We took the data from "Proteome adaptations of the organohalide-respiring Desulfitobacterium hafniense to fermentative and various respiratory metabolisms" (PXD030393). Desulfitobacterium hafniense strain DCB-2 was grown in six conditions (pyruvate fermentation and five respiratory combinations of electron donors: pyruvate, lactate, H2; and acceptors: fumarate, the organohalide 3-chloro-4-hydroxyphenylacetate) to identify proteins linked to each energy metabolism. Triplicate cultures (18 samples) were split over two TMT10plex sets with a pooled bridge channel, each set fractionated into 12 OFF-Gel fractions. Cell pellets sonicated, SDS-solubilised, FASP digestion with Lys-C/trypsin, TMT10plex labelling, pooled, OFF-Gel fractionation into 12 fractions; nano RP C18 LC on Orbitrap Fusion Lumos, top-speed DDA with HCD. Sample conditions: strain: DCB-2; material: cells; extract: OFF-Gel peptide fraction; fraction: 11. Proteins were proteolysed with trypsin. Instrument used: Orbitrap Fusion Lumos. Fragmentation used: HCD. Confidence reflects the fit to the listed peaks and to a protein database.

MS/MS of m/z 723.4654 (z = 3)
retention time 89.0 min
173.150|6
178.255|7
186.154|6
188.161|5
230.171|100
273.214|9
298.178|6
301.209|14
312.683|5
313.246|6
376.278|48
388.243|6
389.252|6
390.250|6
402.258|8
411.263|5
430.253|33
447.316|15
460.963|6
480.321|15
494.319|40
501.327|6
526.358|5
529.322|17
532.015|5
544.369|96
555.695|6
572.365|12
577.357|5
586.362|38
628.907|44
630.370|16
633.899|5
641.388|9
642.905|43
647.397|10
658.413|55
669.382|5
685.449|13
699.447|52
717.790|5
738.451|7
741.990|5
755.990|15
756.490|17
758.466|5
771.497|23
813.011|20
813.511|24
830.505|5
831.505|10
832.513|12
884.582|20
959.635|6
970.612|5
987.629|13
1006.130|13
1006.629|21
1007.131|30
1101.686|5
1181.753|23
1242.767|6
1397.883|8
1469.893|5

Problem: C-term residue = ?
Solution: Lysine, K.

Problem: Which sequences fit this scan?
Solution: [+229.1629]-AEVTK[+229.1629]PSILINPAK[+229.1629], probability 0.99

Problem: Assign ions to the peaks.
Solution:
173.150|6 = n/a
178.255|7 = n/a
186.154|6 = n/a
188.161|5 = n/a
230.171|100 = tag ion
273.214|9 = a1
298.178|6 = int. PSI
301.209|14 = b1
312.683|5 = n/a
313.246|6 = n/a
376.278|48 = y1
388.243|6 = n/a
389.252|6 = n/a
390.250|6 = n/a
402.258|8 = a2
411.263|5 = int. PSIL
430.253|33 = b2
447.316|15 = y2
460.963|6 = n/a
480.321|15 = n/a
494.319|40 = b5(2+)
501.327|6 = a3
526.358|5 = y3-H2O
529.322|17 = b3
532.015|5 = n/a
544.369|96 = y3
555.695|6 = n/a
572.365|12 = n/a
577.357|5 = b7-H2O(2+)
586.362|38 = b7(2+)
628.907|44 = n/a
630.370|16 = b4
633.899|5 = b8-H2O(2+)
641.388|9 = y4-NH3
642.905|43 = b8(2+)
647.397|10 = n/a
658.413|55 = y4
669.382|5 = n/a
685.449|13 = n/a
699.447|52 = b9(2+)
717.790|5 = prec-NH3(3+)
738.451|7 = n/a
741.990|5 = n/a
755.990|15 = b10(2+)
756.490|17 = b10(2+)+i
758.466|5 = n/a
771.497|23 = y5
813.011|20 = b11(2+)
813.511|24 = b11(2+)+i
830.505|5 = n/a
831.505|10 = n/a
832.513|12 = n/a
884.582|20 = y6
959.635|6 = a5
970.612|5 = b5-NH3
987.629|13 = b5
1006.130|13 = n/a
1006.629|21 = n/a
1007.131|30 = n/a
1101.686|5 = n/a
1181.753|23 = y9
1242.767|6 = n/a
1397.883|8 = b9
1469.893|5 = n/a

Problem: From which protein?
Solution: 4Fe-4S ferredoxin iron-sulfur binding domain protein (Dhaf_3470, B8FQ27), residues 165 to 178.

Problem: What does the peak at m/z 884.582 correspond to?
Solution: That's y6 at m/z 884.582, in other words the last 6 residues (LINPAK), charge 1+.

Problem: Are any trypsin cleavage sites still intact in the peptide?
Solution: No missed cleavages.

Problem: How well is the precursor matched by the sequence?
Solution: Referenced to the computed m/z of 723.4589, the error is +9.0 ppm.